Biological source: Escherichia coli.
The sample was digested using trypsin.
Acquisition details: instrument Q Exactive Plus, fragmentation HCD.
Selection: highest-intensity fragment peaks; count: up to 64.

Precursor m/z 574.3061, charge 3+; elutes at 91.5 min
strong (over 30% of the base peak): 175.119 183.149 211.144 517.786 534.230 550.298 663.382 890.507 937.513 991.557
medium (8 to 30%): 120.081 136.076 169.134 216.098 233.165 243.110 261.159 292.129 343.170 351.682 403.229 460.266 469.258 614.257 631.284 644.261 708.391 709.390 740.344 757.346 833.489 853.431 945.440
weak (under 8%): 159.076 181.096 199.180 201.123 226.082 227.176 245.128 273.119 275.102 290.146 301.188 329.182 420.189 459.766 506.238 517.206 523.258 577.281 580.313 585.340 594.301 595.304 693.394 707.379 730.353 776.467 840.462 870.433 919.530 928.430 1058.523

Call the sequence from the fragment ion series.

With m/z 574.3061 and charge 3+, the precursor has a neutral mass of 1719.896 Da.

The y ions, taken from the C-terminus, build up from water plus a proton (19.018):
y1 175.119: +156.101 = R
y2 290.146: +115.027 = D
y3 403.229: +113.083 = L/I
y4 550.298: +147.069 = F
y5 663.382: +113.084 = L/I
y6 776.467: +113.085 = L/I
y7 833.489: +57.022 = G
y8 890.507: +57.018 = G
y9 991.557: +101.050 = T
From: last y ion; to: whole peptide (MH+); difference: 729.35 = an unresolved gap

b ions: N-terminus first, starting mass one proton (1.007):
b2 292.129: +291.122 = perhaps Q + Y (order unknown)
b3 420.189: +128.060 = Q
b4 534.230: +114.041 = N
b5 631.284: +97.054 = P
b6 730.353: +99.069 = V
b? 945.440: +215.087 = perhaps N + T, or Q + S (order unknown)
b? 1058.523: +113.083 = L/I

Sequence with mass gaps: [291.122]QNPVTGGLLFLDR. L is written for L/I.

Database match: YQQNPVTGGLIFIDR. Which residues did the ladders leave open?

291.122 = YQ (calculated 291.122)
Whole peptide: calculated 1719.894 Da, measured 1719.896.

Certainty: very high
Fragment annotation:
991.56,y9
550.30,y4
534.23,b4
663.38,y5
175.12,y1
890.51,y8
136.08,imm(Y)
403.23,y3
631.28,b5
292.13,b2
945.44,b9
120.08,imm(F)
243.11,int(QN)
833.49,y7
233.17,int(IF-CO)
216.10,int(TGG)
261.16,int(IF)
614.26,b5-NH3
290.15,y2
201.12,int(VT)
420.19,b3
776.47,y6
730.35,b6
329.18,int(TGGL)
199.18,int(LI-CO)
517.21,b4-NH3
506.24,a4
273.12,y2-NH3
1058.52,b10
159.08,int(TG)
275.10,b2-NH3
227.18,int(LI)
585.34,y11-H2O++
Likely co-fragmented peptide: DRGEDALIIYDDLSK/3 at m/z 574.96, with y5 577.28, b6 644.26, y6 740.34, b7 757.35, y7 853.43, b8 870.43